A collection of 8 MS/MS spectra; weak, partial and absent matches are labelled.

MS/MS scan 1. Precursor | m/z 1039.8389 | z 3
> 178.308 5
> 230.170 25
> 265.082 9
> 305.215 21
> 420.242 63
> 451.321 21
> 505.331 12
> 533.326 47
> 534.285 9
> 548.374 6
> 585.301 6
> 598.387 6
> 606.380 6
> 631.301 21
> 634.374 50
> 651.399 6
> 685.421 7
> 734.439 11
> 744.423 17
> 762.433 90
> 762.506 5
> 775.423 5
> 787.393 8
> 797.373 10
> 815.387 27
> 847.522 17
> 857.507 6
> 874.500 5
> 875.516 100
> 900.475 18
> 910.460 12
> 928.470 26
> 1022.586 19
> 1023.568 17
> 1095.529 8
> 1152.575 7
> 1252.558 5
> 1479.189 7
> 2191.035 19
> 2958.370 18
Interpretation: [+304.2071]-DD[-18.0106]NPSLPPFERPEAEAMC[+45.9877]TSFK[+304.2071], 0.35
Neutral mass: 3116.495 Da
Marked peaks: 420.242: b1, 815.387: b5, 928.470: b6, 305.215: tag ion, 631.301: b3, 451.321: y1, 900.475: a6, 910.460: b6-H2O, 797.373: b5-H2O, 1095.529: y16 2+, 787.393: a5, 685.421: y3, 598.387: y2

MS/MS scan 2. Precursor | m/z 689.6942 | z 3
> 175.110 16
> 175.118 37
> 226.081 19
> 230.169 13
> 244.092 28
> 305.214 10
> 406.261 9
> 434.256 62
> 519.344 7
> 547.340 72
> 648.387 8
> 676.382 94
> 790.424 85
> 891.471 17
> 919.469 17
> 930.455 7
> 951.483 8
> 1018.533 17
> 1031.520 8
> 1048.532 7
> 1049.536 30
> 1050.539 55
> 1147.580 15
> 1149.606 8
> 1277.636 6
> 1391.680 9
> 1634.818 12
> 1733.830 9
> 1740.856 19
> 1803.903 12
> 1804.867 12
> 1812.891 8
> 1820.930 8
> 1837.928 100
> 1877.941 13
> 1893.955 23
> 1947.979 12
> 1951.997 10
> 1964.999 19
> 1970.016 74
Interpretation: [TMTpro]-ELDIENGTTTWQTVR, 0.85
Mods: a TMTpro tag on the N-terminus
Chemical formula: C83[13C]7H144N22[15N]2O31
Mass error: +0.1 ppm
Explained intensity: 36%
Neutral mass: 2066.061 Da
Residues the ladder does not order: D3-N6, G7-T8, T10-V14
Marked peaks: 790.424: y6, 547.340: b2, 434.256: b1, 175.118: y1, 1049.536: y9, 1018.533: b6, 891.471: y7, 305.214: tag ion, 406.261: a1, 1031.520: y9-H2O, 519.344: a2, 1277.636: b9

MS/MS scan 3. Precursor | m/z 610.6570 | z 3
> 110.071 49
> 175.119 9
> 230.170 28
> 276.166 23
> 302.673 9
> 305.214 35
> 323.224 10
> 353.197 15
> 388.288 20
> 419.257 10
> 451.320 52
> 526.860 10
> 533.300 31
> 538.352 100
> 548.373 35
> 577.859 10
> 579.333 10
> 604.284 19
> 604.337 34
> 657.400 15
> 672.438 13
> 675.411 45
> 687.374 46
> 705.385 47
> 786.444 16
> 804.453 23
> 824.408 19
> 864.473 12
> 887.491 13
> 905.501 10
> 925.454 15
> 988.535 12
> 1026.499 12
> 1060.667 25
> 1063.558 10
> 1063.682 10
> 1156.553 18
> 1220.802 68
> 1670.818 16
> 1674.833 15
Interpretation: [+304.2071]-NNATVTTC[+45.9877]HSK[+304.2071], 0.90
Protein's organism: Mus musculus
Neutral mass: 1828.949 Da
Marked peaks: 538.352: y2, 451.320: y1, 110.071: imm H, 705.385: b4, 687.374: b4-H2O, 675.411: y3, 305.214: tag ion, 604.337: b3, 533.300: b2, 804.453: b5, 824.408: y4, 786.444: b5-H2O, 657.400: y3-H2O, 925.454: y5, 887.491: b6-H2O, 1026.499: y6, 988.535: b7-H2O, 419.257: b1, 905.501: b6

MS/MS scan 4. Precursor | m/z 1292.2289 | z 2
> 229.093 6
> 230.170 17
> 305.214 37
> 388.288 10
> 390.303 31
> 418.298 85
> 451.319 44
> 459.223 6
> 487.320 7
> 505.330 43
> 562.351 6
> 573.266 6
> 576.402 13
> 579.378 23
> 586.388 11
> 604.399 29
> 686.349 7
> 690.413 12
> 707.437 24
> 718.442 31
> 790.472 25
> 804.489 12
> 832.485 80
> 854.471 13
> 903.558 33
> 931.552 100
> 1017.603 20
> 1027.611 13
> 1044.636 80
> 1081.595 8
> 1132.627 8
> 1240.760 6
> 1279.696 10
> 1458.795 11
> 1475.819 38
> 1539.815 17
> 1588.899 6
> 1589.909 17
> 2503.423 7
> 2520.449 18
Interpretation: [TMTpro]-ISVNNVLPVFDNLM[Oxidation]QQK[TMTpro], 0.99
Mods: a TMTpro tag on the N-terminus, oxidation on M14 and a TMTpro tag on K17
Chemical formula: C103[13C]14H193N25[15N]4O33S
Mass error: +1.7 ppm
Explained intensity: 92%
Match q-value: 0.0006
Neutral mass: 2582.443 Da
Termini: one end was not made by the enzyme
Residues the ladder does not order: P8-V9, F10-D11, N12-L13
Marked peaks: 931.552: b6, 418.298: b1, 832.485: b5, 1044.636: b7, 451.319: y1, 505.330: b2, 1475.819: y10-CH4SO, 305.214: tag ion, 903.558: a6, 390.303: a1, 718.442: b4, 604.399: b3, 790.472: y4-CH4SO, 707.437: y3, 579.378: y2, 1017.603: y6-CH4SO, 1539.815: y10, 1027.611: b7-NH3, 576.402: a3, 854.471: y4, 804.489: a5, 690.413: y3-NH3, 586.388: b3-H2O, 1279.696: y8-CH4SO, 1081.595: y6, 1132.627: y7-CH4SO, 686.349: int(PVFDNL), 487.320: b2-H2O, 459.223: int(PVFD), 1240.760: b9, 229.093: int(NN), 562.351: y2-NH3, 1588.899: y11-CH4SO, 573.266: int(PVFDN)

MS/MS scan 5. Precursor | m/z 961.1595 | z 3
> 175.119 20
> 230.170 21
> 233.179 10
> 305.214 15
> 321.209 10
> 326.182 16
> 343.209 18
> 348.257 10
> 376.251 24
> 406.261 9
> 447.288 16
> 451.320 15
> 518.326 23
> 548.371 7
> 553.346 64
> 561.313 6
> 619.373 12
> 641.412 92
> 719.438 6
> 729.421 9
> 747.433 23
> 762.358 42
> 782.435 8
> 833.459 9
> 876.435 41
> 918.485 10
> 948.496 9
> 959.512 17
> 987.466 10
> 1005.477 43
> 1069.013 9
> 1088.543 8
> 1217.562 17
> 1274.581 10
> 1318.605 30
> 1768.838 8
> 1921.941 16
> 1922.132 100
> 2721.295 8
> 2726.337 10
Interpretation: [TMTpro]-AAATQPDGK[TMTpro]DTPDEPW[Dioxidation]AFPAR, 0.90
Mods: a TMTpro tag on the N-terminus, a TMTpro tag on K9 and dioxidation on W16
Chemical formula: C115[13C]14H195N29[15N]4O41
Mass error: +1.0 ppm
Explained intensity: 50%
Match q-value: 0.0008
Protein's organism: Mus musculus
Neutral mass: 2880.457 Da
Residues the ladder does not order: P6-D7, G8-D10, P12-D13, P15-W16, A17-F18, P19-A20
Marked peaks: 1005.477: y8, 762.358: y6-NH3, 876.435: y7, 1318.605: y11, 376.251: b1, 747.433: b5, 518.326: b3, 175.119: y1, 343.209: y3, 1217.562: y10, 959.512: b7, 326.182: y3-NH3, 447.288: b2, 305.214: tag ion, 619.373: b4, 348.257: a1, 987.466: y8-H2O, 918.485: int(PDGK[TMTpro]DT), 729.421: b5-H2O, 782.435: b10 2+, 719.438: a5, 561.313: y5

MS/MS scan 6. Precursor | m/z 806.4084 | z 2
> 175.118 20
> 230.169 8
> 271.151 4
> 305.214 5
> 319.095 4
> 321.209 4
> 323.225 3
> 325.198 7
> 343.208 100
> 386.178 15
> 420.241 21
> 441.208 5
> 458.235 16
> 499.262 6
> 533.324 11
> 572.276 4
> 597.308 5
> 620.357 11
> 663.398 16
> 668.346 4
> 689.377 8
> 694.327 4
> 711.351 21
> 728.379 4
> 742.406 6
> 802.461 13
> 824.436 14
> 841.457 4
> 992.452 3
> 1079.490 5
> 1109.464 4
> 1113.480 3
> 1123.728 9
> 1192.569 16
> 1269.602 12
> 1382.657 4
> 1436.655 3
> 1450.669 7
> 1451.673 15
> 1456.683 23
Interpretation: [+304.2071]-DISC[+47.9847]LNRDPAR, 0.40
Neutral mass: 1610.802 Da
Marked peaks: 343.208: y3, 711.351: y6-NH3, 420.241: b1, 175.118: y1, 1192.569: y10, 458.235: y4, 386.178: int(NRD), 824.436: y7-NH3, 1269.602: b8, 533.324: b2, 620.357: b3, 325.198: y3-H2O, 499.262: int(LNRD), 597.308: y5-NH3, 305.214: tag ion, 1079.490: y9, 441.208: y4-NH3, 728.379: y6, 271.151: int(NR), 841.457: y7, 992.452: y8

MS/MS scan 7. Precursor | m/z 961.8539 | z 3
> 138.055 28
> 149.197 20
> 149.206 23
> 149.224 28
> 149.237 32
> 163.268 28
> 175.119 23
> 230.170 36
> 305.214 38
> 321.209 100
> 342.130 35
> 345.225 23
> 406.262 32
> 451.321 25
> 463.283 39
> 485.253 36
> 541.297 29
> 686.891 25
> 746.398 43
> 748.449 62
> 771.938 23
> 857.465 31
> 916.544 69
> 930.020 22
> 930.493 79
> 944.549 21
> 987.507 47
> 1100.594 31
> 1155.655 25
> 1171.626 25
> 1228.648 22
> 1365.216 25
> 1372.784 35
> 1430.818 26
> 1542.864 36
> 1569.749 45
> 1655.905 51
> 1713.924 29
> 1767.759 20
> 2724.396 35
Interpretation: [TMTpro]-TGP[Oxidation]P[Oxidation]GPSGIAGP[Oxidation]P[Oxidation]GPP[Oxidation]GAAGK[TMTpro]EGIR, 0.70
Neutral mass: 2882.540 Da
Marked peaks: 930.493: b7, 1655.905: y14, 987.507: b8, 746.398: b5, 463.283: b2, 305.214: tag ion, 1542.864: y13, 1372.784: y11, 406.262: b1, 1100.594: b9, 686.891: y11 2+, 1171.626: b10, 345.225: y3, 771.938: y13 2+, 175.119: y1, 1228.648: b11

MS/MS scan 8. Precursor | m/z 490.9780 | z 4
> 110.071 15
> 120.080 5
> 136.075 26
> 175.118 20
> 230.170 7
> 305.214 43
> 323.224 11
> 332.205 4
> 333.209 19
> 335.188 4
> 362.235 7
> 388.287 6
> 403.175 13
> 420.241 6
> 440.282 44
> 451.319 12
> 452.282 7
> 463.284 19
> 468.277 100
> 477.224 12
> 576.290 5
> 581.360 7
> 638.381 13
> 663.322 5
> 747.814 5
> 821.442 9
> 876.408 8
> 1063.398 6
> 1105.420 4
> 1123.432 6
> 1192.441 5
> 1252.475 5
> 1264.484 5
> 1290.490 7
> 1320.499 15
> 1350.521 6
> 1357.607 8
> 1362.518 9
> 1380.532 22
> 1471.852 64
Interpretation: [TMTpro]-YLGAEYMQSVGNMR + a calcium ion in place of two protons (+37.947 Da) (site open), 0.90
Protein's organism: Mus musculus
Neutral mass: 1959.883 Da
Marked peaks: 468.277: b1, 440.282: a1, 305.214: tag ion, 136.075: imm Y, 1380.532: y12, 175.118: y1, 403.175: y3-NH3, 638.381: b3, 477.224: y4, 1362.518: y12-H2O, 876.408: b5, 581.360: b2, 663.322: y6, 576.290: y5, 1252.475: y10

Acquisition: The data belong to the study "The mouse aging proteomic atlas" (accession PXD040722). The biological material was derived from Mus musculus. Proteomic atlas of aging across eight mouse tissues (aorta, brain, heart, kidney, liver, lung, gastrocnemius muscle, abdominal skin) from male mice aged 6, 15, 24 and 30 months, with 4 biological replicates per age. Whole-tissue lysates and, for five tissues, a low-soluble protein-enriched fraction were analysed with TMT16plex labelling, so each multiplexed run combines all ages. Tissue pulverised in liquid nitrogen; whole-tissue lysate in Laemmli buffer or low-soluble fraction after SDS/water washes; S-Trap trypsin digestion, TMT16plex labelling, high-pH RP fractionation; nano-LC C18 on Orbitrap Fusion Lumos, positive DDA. The digest was prepared with trypsin. Instrument = Orbitrap Fusion Lumos.